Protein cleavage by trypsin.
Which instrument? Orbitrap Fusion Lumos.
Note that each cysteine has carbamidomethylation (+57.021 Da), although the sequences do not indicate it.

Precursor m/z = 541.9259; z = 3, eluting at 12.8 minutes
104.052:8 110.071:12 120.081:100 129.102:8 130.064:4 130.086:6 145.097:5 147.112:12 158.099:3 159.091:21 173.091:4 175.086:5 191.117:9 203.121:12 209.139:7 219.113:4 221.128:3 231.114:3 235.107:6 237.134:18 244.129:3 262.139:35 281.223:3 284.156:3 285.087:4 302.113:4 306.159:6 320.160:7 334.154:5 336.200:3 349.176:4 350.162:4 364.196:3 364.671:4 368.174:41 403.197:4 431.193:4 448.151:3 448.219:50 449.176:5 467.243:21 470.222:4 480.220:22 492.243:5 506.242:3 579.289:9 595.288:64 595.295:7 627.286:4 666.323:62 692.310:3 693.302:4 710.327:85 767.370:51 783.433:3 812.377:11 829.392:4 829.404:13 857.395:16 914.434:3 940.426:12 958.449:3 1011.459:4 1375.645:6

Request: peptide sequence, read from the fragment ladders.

For precursor m/z 541.9259 and charge 3+: neutral mass 1622.756 Da.

With water plus a proton (19.018) as the starting point, the y ladder from the C-terminus reads:
y1 147.112: +128.094 = K
y2 262.139: +115.027 = D
y3 448.219: +186.080 = W
y4 595.288: +147.069 = F
y5 666.323: +71.035 = A
y6 767.370: +101.047 = T
y7 914.434: +147.064 = F
Last y ion to whole peptide (MH+): 709.33 = residues not identified by this step

For the b series, read from the N-terminus and start from a proton (1.007):
b2 231.114: +230.107 = a mass that would fit E + T, or M + V
b3 368.174: +137.060 = H
b4 467.243: +99.069 = V
b5 595.295: +128.052 = Q
b6 710.327: +115.032 = D
b7 857.395: +147.068 = F
b8 958.449: +101.054 = T

The steps fix [230.107 Da]HVQDFTAFWDK, where a mass stands for residues that they leave open.

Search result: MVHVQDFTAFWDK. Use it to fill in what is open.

230.107 = MV (calculated 230.109)
The peptide's calculated mass is 1622.755 Da.

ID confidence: 99%
Peak annotations: 104.052: imm M; 110.071: imm H; 120.081: imm F; 129.102: y1-H2O; 130.086: y1-NH3; 145.097: int TA-CO; 147.112: y1; 159.091: imm W; 173.091: int TA; 191.117: int AF-CO; 203.121: a2; 209.139: int VH-CO; 219.113: int AF; 231.114: b2; 237.134: int VH; 244.129: y2-H2O; 262.139: y2; 302.113: int WD; 306.159: int FW-CO; 320.160: int FTA; 334.154: int FW; 336.200: int VHV; 350.162: b3-H2O; 368.174: b3; 431.193: y3-NH3; 448.219: y3; 467.243: b4; 480.220: int HVQD; 506.242: b9-H2O++; 595.288: y4; 595.295: b5; 666.323: y5; 692.310: b6-H2O; 693.302: b6-NH3; 710.327: b6; 767.370: y6; 812.377: parent++; 829.404: a7; 857.395: b7; 914.434: y7; 940.426: b8-H2O; 958.449: b8; 1011.459: b9-H2O; 1375.645: y11-H2O